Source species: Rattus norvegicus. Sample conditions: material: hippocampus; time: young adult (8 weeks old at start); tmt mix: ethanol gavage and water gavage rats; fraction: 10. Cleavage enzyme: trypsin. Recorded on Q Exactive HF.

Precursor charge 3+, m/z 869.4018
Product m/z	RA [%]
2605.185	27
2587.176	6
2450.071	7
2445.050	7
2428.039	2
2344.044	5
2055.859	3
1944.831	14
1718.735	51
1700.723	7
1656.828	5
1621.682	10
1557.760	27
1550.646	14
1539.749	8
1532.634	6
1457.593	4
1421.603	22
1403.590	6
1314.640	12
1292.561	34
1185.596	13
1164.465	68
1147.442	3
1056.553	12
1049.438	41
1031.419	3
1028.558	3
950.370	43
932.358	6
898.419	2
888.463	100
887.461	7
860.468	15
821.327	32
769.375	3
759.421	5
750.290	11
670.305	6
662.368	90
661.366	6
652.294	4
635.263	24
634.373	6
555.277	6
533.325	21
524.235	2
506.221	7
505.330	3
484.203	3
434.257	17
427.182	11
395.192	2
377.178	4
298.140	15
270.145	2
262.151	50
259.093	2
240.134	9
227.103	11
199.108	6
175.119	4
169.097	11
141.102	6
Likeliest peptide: EVEPEPAEEK(tmtpro)DVEADEEDSR (prob. 99%)
Formula: C101[13C]7H169N25[15N]2O47; Theoretical neutral mass: 2605.1840 Da; Precursor mass error: -0.2 ppm; Matched intensity: 38%; Bond coverage: 10 of 19; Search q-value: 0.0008; Source protein: Eukaryotic translation initiation factor 2 subunit 2 (Eif2s2, A6KI11); Position in protein: 43-62; Protein's organism: Rattus norvegicus; Precursor neutral mass: 2605.184 Da
Peak labels: y1 (175.119); y2 (262.151); y3 (377.178); y4 (506.221); y5 (635.263); y6 (750.290); y7 (821.327); y8 (950.370); y9 (1049.438); y10 (1164.465); b11 (1557.760); b12 (1656.828); y8-18 (932.358); y9-18 (1031.419); y10-17 (1147.442); b11-18 (1539.749); EPA internal (298.140); PEPA internal (395.192); EPAE internal (427.182); PEPAE internal (524.235)